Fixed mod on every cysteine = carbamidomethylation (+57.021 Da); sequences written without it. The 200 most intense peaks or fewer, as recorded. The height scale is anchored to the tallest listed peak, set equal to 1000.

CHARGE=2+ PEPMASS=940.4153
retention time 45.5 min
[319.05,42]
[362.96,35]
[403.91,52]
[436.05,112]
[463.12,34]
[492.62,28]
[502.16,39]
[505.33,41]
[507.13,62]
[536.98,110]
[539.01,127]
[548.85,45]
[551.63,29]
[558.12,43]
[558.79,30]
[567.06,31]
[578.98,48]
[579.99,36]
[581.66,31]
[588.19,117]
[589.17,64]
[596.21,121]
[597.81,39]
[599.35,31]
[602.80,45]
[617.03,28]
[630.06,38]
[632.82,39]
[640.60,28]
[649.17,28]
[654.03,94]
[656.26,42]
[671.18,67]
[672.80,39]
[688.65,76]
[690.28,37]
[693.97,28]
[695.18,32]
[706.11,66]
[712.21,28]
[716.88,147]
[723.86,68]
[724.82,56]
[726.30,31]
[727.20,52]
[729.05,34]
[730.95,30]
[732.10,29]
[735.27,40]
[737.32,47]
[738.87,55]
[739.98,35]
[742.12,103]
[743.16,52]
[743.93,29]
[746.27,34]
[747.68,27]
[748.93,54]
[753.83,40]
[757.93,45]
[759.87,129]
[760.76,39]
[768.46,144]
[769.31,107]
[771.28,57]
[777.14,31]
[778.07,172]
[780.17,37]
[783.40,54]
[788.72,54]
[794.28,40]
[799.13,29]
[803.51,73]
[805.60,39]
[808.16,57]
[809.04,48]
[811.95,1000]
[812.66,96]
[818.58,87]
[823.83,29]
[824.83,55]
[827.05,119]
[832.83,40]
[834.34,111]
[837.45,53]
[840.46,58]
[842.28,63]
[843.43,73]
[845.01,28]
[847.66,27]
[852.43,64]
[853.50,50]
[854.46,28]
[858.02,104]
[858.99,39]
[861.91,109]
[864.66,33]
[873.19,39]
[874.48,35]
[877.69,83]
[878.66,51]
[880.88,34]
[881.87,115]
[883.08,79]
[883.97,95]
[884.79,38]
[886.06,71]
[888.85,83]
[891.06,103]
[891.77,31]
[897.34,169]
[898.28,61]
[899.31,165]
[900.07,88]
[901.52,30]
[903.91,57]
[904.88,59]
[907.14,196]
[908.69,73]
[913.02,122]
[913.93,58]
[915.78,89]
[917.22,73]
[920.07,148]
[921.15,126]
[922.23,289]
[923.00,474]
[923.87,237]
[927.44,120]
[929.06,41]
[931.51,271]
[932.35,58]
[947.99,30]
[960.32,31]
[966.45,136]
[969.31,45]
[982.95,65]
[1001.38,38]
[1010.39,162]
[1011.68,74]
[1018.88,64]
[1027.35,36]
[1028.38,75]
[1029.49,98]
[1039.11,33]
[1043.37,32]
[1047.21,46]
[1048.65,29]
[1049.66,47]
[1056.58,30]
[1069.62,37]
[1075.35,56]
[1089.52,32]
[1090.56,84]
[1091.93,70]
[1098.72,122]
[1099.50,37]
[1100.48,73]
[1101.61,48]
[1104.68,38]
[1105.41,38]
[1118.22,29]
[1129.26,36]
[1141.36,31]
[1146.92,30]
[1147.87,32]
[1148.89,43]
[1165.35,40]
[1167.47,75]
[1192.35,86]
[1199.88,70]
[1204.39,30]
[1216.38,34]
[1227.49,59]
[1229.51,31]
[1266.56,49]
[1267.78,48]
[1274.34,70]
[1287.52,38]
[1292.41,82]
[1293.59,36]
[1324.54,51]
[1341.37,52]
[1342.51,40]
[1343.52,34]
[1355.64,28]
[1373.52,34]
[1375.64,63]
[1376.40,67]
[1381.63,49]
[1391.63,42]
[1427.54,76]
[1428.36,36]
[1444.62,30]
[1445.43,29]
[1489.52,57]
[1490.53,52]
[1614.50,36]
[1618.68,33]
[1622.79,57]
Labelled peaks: 436.05 -> y(3), 507.13 -> y(4), 596.21 -> b(6)-H2O, 654.03 -> y(5), 742.12 -> b(7), 743.16 -> b(7) isotope, 811.95 -> y(14)++, 897.34 -> y(7), 898.28 -> y(7) isotope, 931.51 -> precursor-H2O++, 966.45 -> b(9)-NH3, 1010.39 -> y(8), 1266.56 -> y(10), 1373.52 -> b(12), 1381.63 -> y(11), 1427.54 -> b(13)-NH3, 1428.36 -> b(13)-NH3 isotope, 1444.62 -> b(13), 1445.43 -> b(13) isotope
Putative IDs:
1. QEPGSDQQIQDFACTR - confident, 99%
Modified residues: only the fixed ones
Matched intensity: 19%
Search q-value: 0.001
Order taken from the database: Q1-E2, P3-S5, Q10-D11, C14-R16

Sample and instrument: Digested with trypsin. Peptide fragmentation: CID. Fragments were measured at unit resolution, so match them within 0.5 m/z.